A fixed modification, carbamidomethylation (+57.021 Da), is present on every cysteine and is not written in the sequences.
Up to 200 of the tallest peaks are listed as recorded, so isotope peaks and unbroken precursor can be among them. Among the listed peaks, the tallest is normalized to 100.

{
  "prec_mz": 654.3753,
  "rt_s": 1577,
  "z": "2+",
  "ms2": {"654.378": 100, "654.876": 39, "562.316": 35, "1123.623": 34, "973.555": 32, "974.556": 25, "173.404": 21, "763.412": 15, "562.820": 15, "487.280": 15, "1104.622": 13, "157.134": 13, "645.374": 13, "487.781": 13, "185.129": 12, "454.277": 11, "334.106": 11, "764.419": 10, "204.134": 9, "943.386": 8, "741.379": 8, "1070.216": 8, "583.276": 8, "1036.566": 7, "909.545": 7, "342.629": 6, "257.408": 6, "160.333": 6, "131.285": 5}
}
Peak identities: a2 = 157.134; b2 = 185.129; y2 = 204.134; y4 = 454.277; y11^2+ = 562.316; y11^2+ iso1 = 562.820; prec-H2O^2+ = 645.374; prec^2+ = 654.378; prec^2+ iso1 = 654.876; b11 = 1104.622; y11 = 1123.623
Putative peptide: ALSGGQNLIHLGK (confidence 70%); another sequence or form (confidence 30%)

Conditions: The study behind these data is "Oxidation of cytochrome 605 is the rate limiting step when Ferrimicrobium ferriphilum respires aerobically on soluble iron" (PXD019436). The sample is from Ferrimicrobium acidiphilum DSM 19497. Sample conditions: strain: DSM 19497; material: cells. Proteolysis was carried out with trypsin. Fragmentation: HCD; instrument: Orbitrap Fusion.